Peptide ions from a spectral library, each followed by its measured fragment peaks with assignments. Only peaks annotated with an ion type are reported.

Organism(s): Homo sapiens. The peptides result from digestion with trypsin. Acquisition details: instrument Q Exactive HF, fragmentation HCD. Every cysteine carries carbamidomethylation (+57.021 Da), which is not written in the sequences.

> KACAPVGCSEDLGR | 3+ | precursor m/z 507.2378
133.043 44 immonium C(cam)
175.119 18 y1
264.634 11 b5++
345.225 61 y3
431.209 100 b4
460.252 46 y4
589.296 22 y5
627.330 21 b6
676.328 94 y6
684.355 13 b7
893.378 49 y8
Match probability: 99%